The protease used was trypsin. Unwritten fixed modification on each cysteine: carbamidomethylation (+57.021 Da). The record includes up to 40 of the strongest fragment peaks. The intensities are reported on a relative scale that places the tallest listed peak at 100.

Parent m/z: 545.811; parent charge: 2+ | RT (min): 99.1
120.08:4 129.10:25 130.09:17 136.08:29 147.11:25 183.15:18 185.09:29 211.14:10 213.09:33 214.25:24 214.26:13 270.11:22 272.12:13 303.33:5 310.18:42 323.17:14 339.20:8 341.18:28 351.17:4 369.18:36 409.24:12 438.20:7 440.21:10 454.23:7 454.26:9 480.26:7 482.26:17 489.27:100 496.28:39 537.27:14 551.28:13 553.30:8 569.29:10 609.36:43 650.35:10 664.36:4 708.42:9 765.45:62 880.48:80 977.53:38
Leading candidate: IPDGVISVYK
Estimated confidence: 99%
Mods: none; Bonds covered: 9 of 9; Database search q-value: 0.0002; Neutral mass: 1089.607 Da; Order not shown by the fragments: none
What each peak is: 129.10 -> y1-H2O | 130.09 -> y1-NH3 | 136.08 -> immonium Y | 147.11 -> y1 | 183.15 -> a2 | 185.09 -> internal-PD-CO | 211.14 -> b2 | 213.09 -> internal-PD | 270.11 -> internal-PDG | 272.12 -> internal-DGV | 310.18 -> y2 | 369.18 -> internal-PDGV | 409.24 -> y3 | 454.26 -> a5 | 480.26 -> y9-H2O++ | 482.26 -> b5 | 489.27 -> y9++ | 496.28 -> y4 | 569.29 -> internal-PDGVIS | 609.36 -> y5 | 664.36 -> b7-H2O | 708.42 -> y6 | 765.45 -> y7 | 880.48 -> y8 | 977.53 -> y9